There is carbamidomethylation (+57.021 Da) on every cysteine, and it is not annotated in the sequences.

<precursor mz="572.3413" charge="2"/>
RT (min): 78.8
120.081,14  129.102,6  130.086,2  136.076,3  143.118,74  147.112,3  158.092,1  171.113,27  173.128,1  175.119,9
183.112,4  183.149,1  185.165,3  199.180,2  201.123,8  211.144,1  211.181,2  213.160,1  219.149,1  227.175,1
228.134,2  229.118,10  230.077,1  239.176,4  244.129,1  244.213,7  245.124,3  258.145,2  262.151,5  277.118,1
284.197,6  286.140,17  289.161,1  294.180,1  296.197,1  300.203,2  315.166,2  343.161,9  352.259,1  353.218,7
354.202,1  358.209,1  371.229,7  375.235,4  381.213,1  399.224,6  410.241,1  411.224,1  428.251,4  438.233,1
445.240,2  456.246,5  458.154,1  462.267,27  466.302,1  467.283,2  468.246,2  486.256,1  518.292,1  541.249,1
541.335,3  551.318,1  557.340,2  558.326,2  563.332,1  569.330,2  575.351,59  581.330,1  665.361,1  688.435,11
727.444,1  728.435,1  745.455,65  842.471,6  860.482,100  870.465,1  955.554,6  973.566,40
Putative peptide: GIIDGIISLSR (secure, 99%)
Mods: none
Formula: C50H90N14O16
Monoisotopic mass: 1142.6659 Da
Precursor mass error: +1.9 ppm
Explained intensity: 85%
From protein: FYVE-type domain-containing protein (EHI_092220, C4LUY7)
Species: Entamoeba histolytica
Order taken from the database: G1-I2
Matched peaks: 860.482 = y8 | 143.118 = a2 | 745.455 = y7 | 575.351 = y5 | 973.566 = y9 | 462.267 = y4 | 171.113 = b2 | 286.140 = internal-IDG | 688.435 = y6 | 229.118 = internal-ID | 175.119 = y1 | 201.123 = internal-IS | 371.229 = a4 | 842.471 = y8-H2O | 399.224 = b4 | 284.197 = b3 | 955.554 = y9-H2O | 262.151 = y2 | 456.246 = b5 | 375.235 = y3 | 428.251 = a5 | 183.112 = internal-IS-H2O | 245.124 = y2-NH3 | 541.335 = a6 | 199.180 = internal-II-CO | 445.240 = y4-NH3 | 557.340 = y5-H2O | 569.330 = b6 | 558.326 = y5-NH3 | 381.213 = b4-H2O | 227.175 = internal-II | 358.209 = y3-NH3 | 728.435 = y7-NH3 | 158.092 = y1-NH3 | 727.444 = y7-H2O | 438.233 = b5-H2O | 173.128 = internal-IS-CO | 551.318 = b6-H2O | 563.332 = precursor-H2O++

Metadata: Material from Entamoeba histolytica HM-1:IMSS was analysed. Sample conditions: strain: HM-1:IMSS; material: trophozoites; genotype: empty vector (pEhEx-HA mock); treatment: DSP crosslinking; medium: BIS medium; extract: anti-HA co-immunoprecipitation eluate. Digested with trypsin. Measured on Orbitrap Fusion Lumos.